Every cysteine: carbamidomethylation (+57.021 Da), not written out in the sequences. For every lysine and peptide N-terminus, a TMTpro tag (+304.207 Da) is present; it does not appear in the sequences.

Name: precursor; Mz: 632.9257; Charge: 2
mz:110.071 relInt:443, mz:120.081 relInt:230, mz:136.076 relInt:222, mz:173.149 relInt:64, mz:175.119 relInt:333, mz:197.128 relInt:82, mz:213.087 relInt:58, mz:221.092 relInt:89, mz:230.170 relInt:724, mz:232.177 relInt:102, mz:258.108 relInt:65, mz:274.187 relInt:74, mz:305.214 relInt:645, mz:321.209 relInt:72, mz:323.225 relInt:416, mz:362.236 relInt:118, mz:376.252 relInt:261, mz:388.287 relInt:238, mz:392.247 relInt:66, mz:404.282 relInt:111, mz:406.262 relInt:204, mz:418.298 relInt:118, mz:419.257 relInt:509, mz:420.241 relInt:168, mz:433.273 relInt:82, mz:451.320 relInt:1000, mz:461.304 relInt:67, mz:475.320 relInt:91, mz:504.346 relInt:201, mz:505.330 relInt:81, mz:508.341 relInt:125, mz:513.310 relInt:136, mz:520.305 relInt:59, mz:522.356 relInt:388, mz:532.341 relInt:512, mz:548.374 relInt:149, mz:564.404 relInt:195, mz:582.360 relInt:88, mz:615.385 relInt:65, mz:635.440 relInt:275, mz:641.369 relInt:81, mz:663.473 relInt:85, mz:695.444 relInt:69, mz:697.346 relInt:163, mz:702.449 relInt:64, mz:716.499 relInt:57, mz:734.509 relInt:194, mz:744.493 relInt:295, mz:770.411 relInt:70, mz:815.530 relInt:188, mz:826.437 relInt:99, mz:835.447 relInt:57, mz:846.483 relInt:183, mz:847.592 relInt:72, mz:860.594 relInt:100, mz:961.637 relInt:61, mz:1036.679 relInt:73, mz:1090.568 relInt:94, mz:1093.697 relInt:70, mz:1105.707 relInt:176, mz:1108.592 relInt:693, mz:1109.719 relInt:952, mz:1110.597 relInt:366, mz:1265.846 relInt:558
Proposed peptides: no confident match
Measured neutral mass: 1263.837 Da

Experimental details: The sample under study is from Mus musculus. Sample conditions: material: chondrocytes; extract: total protein (unenriched); fraction: 05. Enzymatic digestion was performed using trypsin. Instrument for these spectra: Orbitrap Fusion Lumos.